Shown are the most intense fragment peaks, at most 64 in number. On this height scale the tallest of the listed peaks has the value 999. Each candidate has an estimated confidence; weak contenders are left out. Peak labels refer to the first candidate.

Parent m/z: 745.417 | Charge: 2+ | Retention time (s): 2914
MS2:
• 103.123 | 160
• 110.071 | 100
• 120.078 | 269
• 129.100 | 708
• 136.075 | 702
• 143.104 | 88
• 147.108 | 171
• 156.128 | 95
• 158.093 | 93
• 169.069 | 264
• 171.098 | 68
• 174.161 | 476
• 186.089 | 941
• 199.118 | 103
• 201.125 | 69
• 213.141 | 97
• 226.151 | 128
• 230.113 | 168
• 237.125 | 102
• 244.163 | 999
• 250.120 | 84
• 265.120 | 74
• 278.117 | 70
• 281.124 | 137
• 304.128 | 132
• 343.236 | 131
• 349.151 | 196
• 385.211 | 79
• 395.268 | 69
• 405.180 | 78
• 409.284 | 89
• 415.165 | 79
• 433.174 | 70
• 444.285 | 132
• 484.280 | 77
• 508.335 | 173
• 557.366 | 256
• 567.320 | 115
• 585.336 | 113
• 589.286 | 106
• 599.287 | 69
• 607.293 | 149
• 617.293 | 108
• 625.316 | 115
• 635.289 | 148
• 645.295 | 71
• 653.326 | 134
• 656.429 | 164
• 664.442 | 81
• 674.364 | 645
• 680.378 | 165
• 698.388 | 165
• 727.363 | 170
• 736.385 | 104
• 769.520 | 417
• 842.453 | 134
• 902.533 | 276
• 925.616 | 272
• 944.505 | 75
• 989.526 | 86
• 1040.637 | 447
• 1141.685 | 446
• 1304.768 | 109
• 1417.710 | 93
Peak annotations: 244.163: y2, 186.089: b2, 136.075: Y immonium, 1040.637: y10, 1141.685: y11, 769.520: y7, 925.616: y9, 557.366: y5, 349.151: b3, 656.429: y6, 444.285: y4, 343.236: y3, 1304.768: y12, 237.125: int(YT-28), 158.093: a2, 385.211: int(N(deam)GVL), 265.120: int(YT), 433.174: b4-17, 201.125: int(TV)
Sequence: ANYTN(deam)GVLVLTVPK (firm)
Elemental formula: C68H112N16O21
Calculated mass: 1488.8188 Da
Backbone bonds with an ion: 10 of 13
Neutral mass: 1488.819 Da

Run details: The protease used was trypsin.